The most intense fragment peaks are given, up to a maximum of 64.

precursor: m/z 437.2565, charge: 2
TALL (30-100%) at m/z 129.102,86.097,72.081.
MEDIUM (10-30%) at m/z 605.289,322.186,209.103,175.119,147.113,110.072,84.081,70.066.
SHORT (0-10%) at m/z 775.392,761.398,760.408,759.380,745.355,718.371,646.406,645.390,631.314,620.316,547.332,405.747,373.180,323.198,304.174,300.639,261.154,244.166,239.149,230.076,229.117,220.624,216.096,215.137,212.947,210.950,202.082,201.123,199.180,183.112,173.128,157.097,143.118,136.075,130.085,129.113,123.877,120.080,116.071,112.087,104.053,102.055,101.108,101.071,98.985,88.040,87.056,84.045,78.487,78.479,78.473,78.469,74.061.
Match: LDIQEKK (prob. 80%); else something unlisted (prob. 20%)
Assigned peaks: {"y1": 147.113, "y5": 645.390, "y5^2": 323.198, "y6": 760.408, "b2": 229.117, "y1-18": 129.102, "y1-17": 130.085, "a2": 201.123, "E-18 immonium": 84.045, "K-17 immonium": 84.081, "L/I immonium": 86.097, "D immonium": 88.040, "Q immonium": 101.071, "K immonium": 101.108, "E immonium": 102.055}

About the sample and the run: Species of origin: Homo sapiens. enzyme=trypsin. Run on Q Exactive HF-X, fragmented with HCD.